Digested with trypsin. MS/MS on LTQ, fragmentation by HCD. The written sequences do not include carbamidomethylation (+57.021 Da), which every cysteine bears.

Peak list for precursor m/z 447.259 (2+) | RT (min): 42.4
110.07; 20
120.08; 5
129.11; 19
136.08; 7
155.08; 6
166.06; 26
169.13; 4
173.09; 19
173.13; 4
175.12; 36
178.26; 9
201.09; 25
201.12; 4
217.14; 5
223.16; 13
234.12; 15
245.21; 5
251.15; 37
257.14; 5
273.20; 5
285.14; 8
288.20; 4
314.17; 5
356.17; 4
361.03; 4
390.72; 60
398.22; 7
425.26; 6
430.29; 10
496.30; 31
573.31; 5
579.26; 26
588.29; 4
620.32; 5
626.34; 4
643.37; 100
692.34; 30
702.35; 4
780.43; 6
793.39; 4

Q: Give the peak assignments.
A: 175.12 y1, 288.20 y2, 425.26 y3, 496.30 y4, 643.37 y5, 780.43 y6, 390.72 y6²⁺, 251.15 b2, 398.22 b3, 626.34 y5-NH3, 223.16 a2, 257.14 int(HF-CO), 285.14 int(HF), 356.17 int(HFA), 110.07 immonium H, 120.08 immonium F

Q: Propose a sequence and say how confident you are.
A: IHFAHLR
Certainty: high, 99%
Competing matches: none close

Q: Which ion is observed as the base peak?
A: m/z 643.37 is due to y5, that is, the last 5 residues (FAHLR), charge 1+.

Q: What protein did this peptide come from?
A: Mannonate dehydratase (uxuAb, Q2K1T3), residues 300 to 306.